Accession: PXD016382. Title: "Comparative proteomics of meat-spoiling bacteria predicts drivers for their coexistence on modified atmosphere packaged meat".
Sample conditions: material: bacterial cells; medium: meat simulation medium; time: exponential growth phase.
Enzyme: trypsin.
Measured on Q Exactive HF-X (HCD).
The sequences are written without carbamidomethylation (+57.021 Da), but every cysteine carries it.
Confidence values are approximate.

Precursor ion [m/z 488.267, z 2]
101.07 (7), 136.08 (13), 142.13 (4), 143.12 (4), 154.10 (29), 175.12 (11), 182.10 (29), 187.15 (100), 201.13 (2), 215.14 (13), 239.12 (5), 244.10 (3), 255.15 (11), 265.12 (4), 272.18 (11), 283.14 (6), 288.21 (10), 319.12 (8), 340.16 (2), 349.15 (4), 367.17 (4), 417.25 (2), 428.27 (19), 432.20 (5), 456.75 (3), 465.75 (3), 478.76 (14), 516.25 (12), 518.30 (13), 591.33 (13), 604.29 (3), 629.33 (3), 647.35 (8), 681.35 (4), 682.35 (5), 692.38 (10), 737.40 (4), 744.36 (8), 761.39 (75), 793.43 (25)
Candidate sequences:
* TINETEIR - 0.99
Mods: none
Chemical formula: C40H70N12O16
Monoisotopic mass: 974.5033 Da
Intensity explained: 49%
Bonds covered: 6 of 7
Precursor neutral mass: 974.519 Da
Assigned peaks:
101.07 7 ?
136.08 13 ?
142.13 4 ?
143.12 4 ?
154.10 29 ?
175.12 11 y1
182.10 29 ?
187.15 100 a2
201.13 2 ?
215.14 13 b2
239.12 5 ?
244.10 3 NE internal
255.15 11 ?
265.12 4 ?
272.18 11 ?
283.14 6 ?
288.21 10 y2
319.12 8 ?
340.16 2 ?
349.15 4 ?
367.17 4 ?
417.25 2 y3
428.27 19 ?
432.20 5 ?
456.75 3 ?
465.75 3 ?
478.76 14 ?
516.25 12 ?
518.30 13 y4
591.33 13 ?
604.29 3 ?
629.33 3 y5-H2O
647.35 8 y5
681.35 4 ?
682.35 5 ?
692.38 10 ?
737.40 4 ?
744.36 8 y6-NH3
761.39 75 y6
793.43 25 ?